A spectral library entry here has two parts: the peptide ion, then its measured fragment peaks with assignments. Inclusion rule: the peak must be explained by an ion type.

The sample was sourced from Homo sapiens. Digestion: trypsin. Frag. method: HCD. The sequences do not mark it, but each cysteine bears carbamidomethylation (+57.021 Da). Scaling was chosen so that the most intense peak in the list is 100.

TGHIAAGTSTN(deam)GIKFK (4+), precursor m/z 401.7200
110.0716 58 H immonium
120.0809 36 F immonium
129.1023 100 y(1)-H2O
130.0864 16 y(1)-NH3
131.0811 7 a(2)
141.0656 5 b(2)-H2O
147.1127 20 y(1)
159.0761 5 b(2)
278.1254 6 b(3)-H2O
294.1823 11 y(2)
296.1344 24 b(3)
308.1708 4 int GHI
346.1863 4 b(8)-H2O(2+)
354.2115 7 y(6)(2+)
381.2247 4 a(4)
389.2526 7 int IKF
391.2072 4 b(4)-H2O
404.7313 4 y(7)(2+)
409.2207 5 b(4)
422.2749 7 y(3)
462.2428 4 b(5)-H2O
480.2599 9 b(5)
592.3832 8 y(5)
608.3112 4 b(7)
691.3581 3 b(8)-H2O
707.4085 16 y(6)
808.4524 4 y(7)
Chance of being right: 90%

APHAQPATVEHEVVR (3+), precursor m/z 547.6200
141.1024 22 a(2)
169.0972 22 b(2)
175.1191 49 y(1)
274.1875 12 y(2)
288.1461 15 b(3)-H2O
297.1559 7 int AQP
301.6563 8 b(6)(2+)
306.1562 15 b(3)
320.1834 33 y(5)(2+)
337.1624 23 int HAQ
373.2561 33 y(3)
375.6981 12 y(6)-H2O(2+)
377.1939 9 b(4)
387.6994 6 b(8)(2+)
484.7622 10 y(8)(2+)
485.2701 7 y(4)-NH3
491.5921 100 y(13)(3+)
502.3000 54 y(4)
505.2524 24 b(5)
523.9437 18 y(14)(3+)
541.9520 8 precursor-NH3(3+)
559.8029 13 y(10)-H2O(2+)
568.8061 62 y(10)(2+)
623.8293 26 y(11)-H2O(2+)
624.3273 37 y(11)-NH3(2+)
639.3582 71 y(5)
668.3586 10 y(12)(2+)
736.8873 14 y(13)(2+)
751.3704 15 y(6)-NH3
756.3824 7 b(8)-H2O
768.3997 52 y(6)
774.3944 12 b(8)
867.4728 23 y(7)
968.5136 24 y(8)
1002.5107 7 b(10)
1039.5460 9 y(9)
1136.6067 41 y(10)
Chance of being right: 99%